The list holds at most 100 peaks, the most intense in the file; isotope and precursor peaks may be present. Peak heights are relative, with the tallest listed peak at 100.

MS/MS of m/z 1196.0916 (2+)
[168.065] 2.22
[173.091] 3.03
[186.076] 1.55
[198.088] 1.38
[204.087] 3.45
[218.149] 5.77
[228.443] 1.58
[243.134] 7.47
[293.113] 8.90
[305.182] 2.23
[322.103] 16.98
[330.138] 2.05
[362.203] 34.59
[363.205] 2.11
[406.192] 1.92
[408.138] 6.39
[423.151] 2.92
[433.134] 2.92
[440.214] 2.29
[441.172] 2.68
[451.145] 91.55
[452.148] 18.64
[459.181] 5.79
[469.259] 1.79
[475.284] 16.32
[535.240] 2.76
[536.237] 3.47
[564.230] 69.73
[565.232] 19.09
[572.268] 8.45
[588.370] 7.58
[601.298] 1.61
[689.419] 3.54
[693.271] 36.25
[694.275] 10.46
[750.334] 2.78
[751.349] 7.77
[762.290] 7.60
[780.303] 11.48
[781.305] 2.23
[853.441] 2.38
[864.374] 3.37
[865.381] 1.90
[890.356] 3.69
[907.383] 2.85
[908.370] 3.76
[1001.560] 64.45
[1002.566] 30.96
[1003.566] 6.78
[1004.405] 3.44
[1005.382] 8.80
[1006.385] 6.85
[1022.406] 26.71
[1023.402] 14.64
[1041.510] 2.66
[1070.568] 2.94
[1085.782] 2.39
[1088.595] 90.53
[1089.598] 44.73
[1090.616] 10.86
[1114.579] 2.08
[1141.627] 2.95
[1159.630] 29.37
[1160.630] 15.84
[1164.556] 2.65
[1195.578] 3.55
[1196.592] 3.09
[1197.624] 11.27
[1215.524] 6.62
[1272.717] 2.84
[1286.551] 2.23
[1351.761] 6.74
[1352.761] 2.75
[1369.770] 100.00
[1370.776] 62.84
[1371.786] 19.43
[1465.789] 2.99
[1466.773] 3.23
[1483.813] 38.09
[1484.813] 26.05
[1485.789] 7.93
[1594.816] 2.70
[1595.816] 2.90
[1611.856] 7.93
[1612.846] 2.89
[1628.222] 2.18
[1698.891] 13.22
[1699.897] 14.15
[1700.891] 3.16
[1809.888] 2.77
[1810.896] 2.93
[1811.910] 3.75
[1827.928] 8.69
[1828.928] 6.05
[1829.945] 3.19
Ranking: {"[Carbamyl]-DYEIESQNPLASPTNTLLGSAK": "99%"}
PTMs: carbamylation on the N-terminus | Formula: C102H163N27O39 | Precursor mass error: +3.6 ppm | Matched intensity: 90% | Protein's organism: Homo sapiens | Measured neutral mass: 2390.169 Da | Order taken from the database: D1-Y2, P13-N15, A21-K22
Fragment matches: 218.149 -> y2; 243.134 -> int(EI); 293.113 -> int(YE); 305.182 -> y3; 322.103 -> b2; 330.138 -> int(SQN); 362.203 -> y4; 363.205 -> y4 13C; 423.151 -> a3; 433.134 -> b3-H2O; 451.145 -> b3; 452.148 -> b3 13C; 459.181 -> int(ESQN); 475.284 -> y5; 535.240 -> int(YEIE); 536.237 -> a4; 564.230 -> b4; 565.232 -> b4 13C; 588.370 -> y6; 689.419 -> y7; 693.271 -> b5; 694.275 -> b5 13C; 762.290 -> b6-H2O; 780.303 -> b6; 781.305 -> b6 13C; 890.356 -> b7-H2O; 908.370 -> b7; 1001.560 -> y10; 1002.566 -> y10 13C; 1003.566 -> y10 13C2; 1004.405 -> b8-H2O; 1005.382 -> b8-NH3; 1006.385 -> b8-NH3 13C; 1022.406 -> b8; 1023.402 -> b8 13C; 1088.595 -> y11; 1089.598 -> y11 13C; 1141.627 -> y12-H2O; 1159.630 -> y12; 1160.630 -> y12 13C; 1215.524 -> b10-NH3; 1272.717 -> y13; 1286.551 -> b11-NH3; 1351.761 -> y14-H2O; 1352.761 -> y14-H2O 13C; 1369.770 -> y14; 1370.776 -> y14 13C; 1371.786 -> y14 13C2; 1465.789 -> y15-H2O; 1466.773 -> y15-NH3; 1483.813 -> y15; 1484.813 -> y15 13C; 1611.856 -> y16; 1612.846 -> y16 13C; 1698.891 -> y17; 1699.897 -> y17 13C; 1700.891 -> y17 13C2; 1827.928 -> y18; 1828.928 -> y18 13C; 1829.945 -> y18 13C2

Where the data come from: The biological material was derived from Homo sapiens. Sample details: strain: U2OS; treatment: hydroxyurea; time: 2 h; extract: His10-SUMO-2 conjugate purification (denaturing). Enzymatic digestion was performed using trypsin. Fragmentation was done with HCD.